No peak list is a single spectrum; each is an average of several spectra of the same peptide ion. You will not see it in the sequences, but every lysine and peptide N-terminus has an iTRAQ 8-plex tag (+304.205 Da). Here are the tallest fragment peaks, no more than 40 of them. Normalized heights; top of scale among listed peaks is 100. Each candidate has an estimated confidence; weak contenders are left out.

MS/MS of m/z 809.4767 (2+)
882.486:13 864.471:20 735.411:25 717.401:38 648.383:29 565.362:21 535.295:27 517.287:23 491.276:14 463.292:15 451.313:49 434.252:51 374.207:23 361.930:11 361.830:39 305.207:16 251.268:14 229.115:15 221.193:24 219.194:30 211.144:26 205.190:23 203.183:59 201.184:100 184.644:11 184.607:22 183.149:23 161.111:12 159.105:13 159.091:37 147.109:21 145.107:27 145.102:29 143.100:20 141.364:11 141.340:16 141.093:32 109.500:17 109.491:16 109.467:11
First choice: ETLSFWVK, very strong
Formula: C63[13C]14H120N16[15N]2O19 | Matched intensity: 32% | Species: Arabidopsis thaliana | Residues the ladder does not order: W6-V7
Ion assignments:
m/z 159.091: immonium W
m/z 305.207: cleaved tag
m/z 434.252: b1
m/z 451.313: y1
m/z 517.287: b2-H2O
m/z 535.295: b2
m/z 648.383: b3
m/z 717.401: b4-H2O
m/z 735.411: b4
m/z 864.471: b5-H2O
m/z 882.486: b5

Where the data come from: Sample source (organism): Arabidopsis thaliana. Fragmentation technique: HCD.